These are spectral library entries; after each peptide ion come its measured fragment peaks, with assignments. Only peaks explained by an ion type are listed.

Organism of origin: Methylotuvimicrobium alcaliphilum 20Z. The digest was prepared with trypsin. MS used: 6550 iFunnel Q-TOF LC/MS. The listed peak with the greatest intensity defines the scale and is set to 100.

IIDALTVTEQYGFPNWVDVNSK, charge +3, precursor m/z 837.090
70.064; 37.4 [immonium P],
72.080; 39.9 [immonium V],
74.060; 13.1 [y1++],
86.096; 100.0 [immonium L/I],
120.080; 54.1 [immonium F],
136.075; 31.9 [immonium Y],
199.179; 39.5 [a2],
227.176; 29.3 [b2],
330.165; 9.8 [internal-VTE],
342.199; 20.5 [b3],
348.186; 16.7 [y3],
413.240; 25.2 [b4],
526.321; 9.9 [b5],
529.764; 27.4 [y9++],
562.280; 15.9 [y5],
661.347; 11.8 [y6],
726.444; 9.2 [b7],
847.430; 16.2 [y7],
956.526; 22.9 [b9],
1058.525; 32.2 [y9],
1084.596; 10.7 [b10],
1262.618; 11.4 [y11]
P(correct): 99%

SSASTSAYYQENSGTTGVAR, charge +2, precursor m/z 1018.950
175.119; 77.3 [y1],
228.097; 38.1 [b3-H2O],
246.157; 91.4 [y2],
258.109; 18.6 [internal-QE],
276.121; 13.2 [internal-STS],
315.127; 38.2 [b4-H2O],
333.145; 25.9 [b4],
416.176; 42.2 [b5-H2O],
503.284; 19.6 [y5],
574.250; 72.8 [b7-H2O],
661.361; 69.1 [y7],
737.302; 28.5 [b8-H2O],
748.400; 23.9 [y8],
755.310; 48.8 [b8],
852.905; 15.3 [y16++],
862.437; 54.2 [y9],
900.372; 11.8 [b9-H2O],
918.386; 24.2 [b9],
991.474; 18.8 [y10],
1009.952; 67.9 [parent-H2O++],
1102.516; 13.4 [y11-NH3],
1119.534; 100.0 [y11],
1175.484; 28.5 [b11],
1282.608; 91.5 [y12],
1376.542; 14.0 [b13],
1428.631; 12.1 [y13-NH3],
1445.660; 74.9 [y13]
P(correct): 90%

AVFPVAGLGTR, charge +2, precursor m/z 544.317
70.065; 38.8 [immonium P],
72.080; 41.5 [immonium V],
86.096; 100.0 [immonium L/I],
120.079; 84.5 [immonium F],
143.117; 43.1 [a2],
171.112; 51.7 [b2],
197.129; 9.2 [internal-PV],
243.141; 13.8 [y5-H2O++],
268.167; 5.5 [internal-PVA],
300.169; 6.2 [b3-H2O],
318.181; 24.1 [b3],
344.199; 7.6 [internal-VFP],
385.728; 77.7 [y8++],
397.224; 12.6 [b4-H2O],
438.269; 7.1 [internal-PVAGL],
459.261; 84.6 [y9++],
503.297; 10.9 [y5],
574.330; 14.4 [y6],
673.396; 7.6 [y7],
770.450; 58.5 [y8],
917.520; 13.0 [y9]
P(correct): 99%

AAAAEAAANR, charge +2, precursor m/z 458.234
102.055; 4.0 [immonium E],
115.086; 23.0 [a2],
143.082; 100.0 [b2],
175.120; 22.3 [y1],
214.119; 49.7 [b3],
257.162; 24.2 [a4],
272.122; 15.3 [internal-AAE],
285.156; 29.1 [b4],
289.162; 22.6 [y2],
316.159; 8.0 [y6++],
343.162; 16.5 [y7-NH3++],
351.678; 11.0 [y7++],
360.200; 31.0 [y3],
387.195; 15.2 [y8++],
414.197; 17.3 [b5],
431.234; 55.4 [y4],
449.231; 8.3 [parent-H2O++],
485.240; 8.6 [b6],
502.271; 65.2 [y5],
538.258; 7.6 [b7-H2O],
556.272; 23.1 [b7],
613.299; 8.8 [y6-H2O],
627.309; 11.2 [b8],
631.314; 58.1 [y6],
702.349; 30.2 [y7],
773.384; 32.7 [y8]
P(correct): 99%

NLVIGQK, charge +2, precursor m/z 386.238
72.080; 37.1 [immonium V],
84.081; 7.3 [immonium K-NH3],
86.096; 40.3 [immonium L/I],
87.055; 20.1 [a1],
129.102; 11.5 [y1-H2O],
147.112; 9.4 [y1],
200.139; 95.9 [a2],
228.134; 50.5 [b2],
275.172; 7.0 [y2],
327.202; 14.6 [b3],
332.191; 14.4 [y3],
377.234; 8.3 [parent-H2O++],
377.729; 4.7 [parent-NH3++],
445.275; 35.5 [y4],
544.345; 100.0 [y5],
657.423; 6.0 [y6]
P(correct): 99%